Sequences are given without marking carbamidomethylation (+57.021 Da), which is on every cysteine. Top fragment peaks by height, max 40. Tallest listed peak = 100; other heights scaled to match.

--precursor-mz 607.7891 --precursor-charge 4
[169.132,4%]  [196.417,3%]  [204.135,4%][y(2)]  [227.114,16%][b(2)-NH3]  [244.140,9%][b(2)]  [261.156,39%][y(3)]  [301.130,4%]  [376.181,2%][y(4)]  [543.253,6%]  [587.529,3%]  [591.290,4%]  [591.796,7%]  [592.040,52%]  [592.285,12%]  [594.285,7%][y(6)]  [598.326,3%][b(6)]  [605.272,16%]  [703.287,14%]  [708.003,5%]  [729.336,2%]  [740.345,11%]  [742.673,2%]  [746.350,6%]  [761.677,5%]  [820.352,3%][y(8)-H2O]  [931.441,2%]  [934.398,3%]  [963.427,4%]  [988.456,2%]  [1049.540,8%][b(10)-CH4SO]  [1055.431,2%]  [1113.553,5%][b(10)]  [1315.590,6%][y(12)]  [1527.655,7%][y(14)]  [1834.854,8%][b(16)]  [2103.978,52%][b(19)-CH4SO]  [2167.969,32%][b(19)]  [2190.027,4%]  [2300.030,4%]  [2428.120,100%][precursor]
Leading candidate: SRPVSAM[+15.9949]RPDGTYREDFADGGK (prob. 90%)
Molecular formula: C101H158N32O36S; Theoretical neutral mass: 2427.1237 Da; Mass error: +1.5 ppm; Backbone bonds with an ion: 8 of 21; Protein match: PWWP domain-containing protein (SMACR_04341, A0A8S9A1I4); Residues: 208-229; Observed mass: 2427.127 Da; Residues whose order the peaks leave open: S1-R2, P3-A6, M7-R8, P9-D10, G11-D16, F17-A18, G21-K22
Likely also present: HYELCPSNNTPCSNK, charge 3, m/z 607.59; its peaks: b(2) 301.130, b(4) 543.253, y(5) 605.272, b(5) 703.287, y(8) 934.398

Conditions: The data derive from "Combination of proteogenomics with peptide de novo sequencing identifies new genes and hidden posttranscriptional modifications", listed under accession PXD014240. Sample: Sordaria macrospora. Sample conditions: strain: R19027 (wild type); genotype: wild type; genome: PRJNA391581; material: mycelium; time: 7 days; medium: BMM liquid medium; method: trypsin digestion, pH 8. The enzyme used for digestion was trypsin.